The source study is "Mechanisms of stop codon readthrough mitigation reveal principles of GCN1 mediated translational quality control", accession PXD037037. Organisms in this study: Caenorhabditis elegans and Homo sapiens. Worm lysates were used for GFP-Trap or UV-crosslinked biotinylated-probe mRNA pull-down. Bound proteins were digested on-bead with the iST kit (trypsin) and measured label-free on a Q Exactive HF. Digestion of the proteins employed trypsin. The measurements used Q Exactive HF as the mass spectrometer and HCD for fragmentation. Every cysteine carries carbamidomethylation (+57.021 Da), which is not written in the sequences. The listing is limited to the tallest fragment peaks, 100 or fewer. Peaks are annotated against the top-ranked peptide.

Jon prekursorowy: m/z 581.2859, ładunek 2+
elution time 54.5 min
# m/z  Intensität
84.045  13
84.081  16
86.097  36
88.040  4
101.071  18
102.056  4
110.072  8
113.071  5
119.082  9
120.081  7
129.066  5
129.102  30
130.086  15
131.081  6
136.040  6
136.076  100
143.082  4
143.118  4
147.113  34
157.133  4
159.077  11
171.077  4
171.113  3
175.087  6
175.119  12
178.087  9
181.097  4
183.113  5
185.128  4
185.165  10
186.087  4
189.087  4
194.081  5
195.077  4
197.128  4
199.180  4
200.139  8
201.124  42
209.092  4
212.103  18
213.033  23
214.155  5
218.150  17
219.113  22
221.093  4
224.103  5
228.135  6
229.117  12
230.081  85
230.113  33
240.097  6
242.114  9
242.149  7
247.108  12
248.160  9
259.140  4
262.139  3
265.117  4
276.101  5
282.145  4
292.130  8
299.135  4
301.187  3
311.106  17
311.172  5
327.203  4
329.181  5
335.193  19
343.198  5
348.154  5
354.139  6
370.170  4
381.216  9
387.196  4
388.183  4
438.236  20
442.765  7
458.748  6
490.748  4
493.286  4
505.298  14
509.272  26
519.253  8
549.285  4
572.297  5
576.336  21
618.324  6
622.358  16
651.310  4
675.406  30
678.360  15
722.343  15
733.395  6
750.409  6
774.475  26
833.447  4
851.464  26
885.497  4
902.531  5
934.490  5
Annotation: 147.113 y1 +K | 218.150 y2 +A | 381.216 y3 +Y | 438.236 y4 +G | 509.272 y5 +A | 622.358 y6 +I | 750.409 y7 +Q | 851.464 y8 +T | 311.106 b2 +YM(ox) | 129.102 y1-H2O | 130.086 y1-NH3 | 200.139 y2-H2O | 201.124 y2-NH3 | 733.395 y7-NH3 | 833.447 y8-H2O | 490.748 y9-H2O++ | 247.108 b2-CH4SO | 348.154 b3-CH4SO | 549.285 parent-CH4SO++ | 242.149 int. IAG | 292.130 int. AGY | 343.198 int. TQI | 84.045 imm(Q-NH3) | 84.081 imm(K-NH3) | 86.097 imm(L/I) | 101.071 imm(Q) | 136.076 imm(Y)
Assignment: YM(ox)TQIAGYAK 99%
Calculated mass: 1160.5536 Da
Mass error: +3.1 ppm
Bond coverage: 8 of 9
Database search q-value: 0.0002
From protein: Carboxypeptidase (ctsa-2, Q94269)
Organism: Caenorhabditis elegans
Measured neutral mass: 1160.557 Da
Likely co-fragmented peptide: ASTQVVAGISTK (2+), giving 159.077 b2 | 248.160 y2 | 335.193 y3 | 388.183 b4 | 505.298 y5 | 576.336 y6 | 675.406 y7 | 774.475 y8 | 902.531 y9